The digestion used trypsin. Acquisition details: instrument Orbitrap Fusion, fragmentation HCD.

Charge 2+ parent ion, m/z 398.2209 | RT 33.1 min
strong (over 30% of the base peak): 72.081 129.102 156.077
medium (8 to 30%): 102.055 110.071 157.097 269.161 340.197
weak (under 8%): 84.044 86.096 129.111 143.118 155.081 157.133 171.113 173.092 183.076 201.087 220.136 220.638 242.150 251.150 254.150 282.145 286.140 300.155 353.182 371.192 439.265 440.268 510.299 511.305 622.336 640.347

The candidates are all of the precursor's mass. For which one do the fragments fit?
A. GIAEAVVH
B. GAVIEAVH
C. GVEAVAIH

Option: C; peptide: GVEAVAIH. Matched b and y ions by option: 4 for A, 1 for B and 8 for C.

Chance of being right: 0.99
Ion assignments:
mz,ion
72.08,immonium V
84.04,immonium E-H2O
86.10,immonium L/I
102.06,immonium E
110.07,immonium H
129.10,a2
143.12,int(AV-CO)
156.08,y1
157.10,b2
171.11,int(AV)
173.09,int(EA-CO)
183.08,int(EA-H2O)
201.09,int(EA)
220.14,y4²⁺
242.15,int(AVA)
251.15,y2-H2O
269.16,y2
282.15,int(VEA-H2O)
286.14,b3
300.16,int(VEA)
340.20,y3
371.19,int(EAVA)
439.27,y4
510.30,y5